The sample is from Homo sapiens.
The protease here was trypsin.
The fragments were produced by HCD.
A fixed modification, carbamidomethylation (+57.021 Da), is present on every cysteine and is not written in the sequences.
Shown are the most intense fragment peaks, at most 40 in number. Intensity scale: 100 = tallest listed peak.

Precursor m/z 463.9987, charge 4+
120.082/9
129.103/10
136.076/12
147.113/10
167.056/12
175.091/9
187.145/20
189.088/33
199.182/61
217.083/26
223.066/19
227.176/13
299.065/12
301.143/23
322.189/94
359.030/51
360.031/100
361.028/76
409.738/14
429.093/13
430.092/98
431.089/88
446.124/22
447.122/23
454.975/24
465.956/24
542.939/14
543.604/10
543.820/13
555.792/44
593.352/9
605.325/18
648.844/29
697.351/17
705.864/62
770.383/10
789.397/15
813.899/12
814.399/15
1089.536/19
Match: LISENSVYEKRPDFR
Conf.: firm
Modified residues: none; Calculated monoisotopic mass: 1851.9479 Da; Protein match: Chromatin assembly factor 1 subunit A (CHAF1A, Q13111)
Peak identities: 322.19 = y2; 409.74 = y6++; 555.79 = y8++; 605.33 = y9++; 648.84 = y10++; 705.86 = y11++; 770.38 = y12++; 813.90 = y13++; 542.94 = y13+++; 227.18 = b2; 697.35 = y11-NH3++; 199.18 = a2; 120.08 = immonium F; 136.08 = immonium Y; 814.40 = y13++ M+1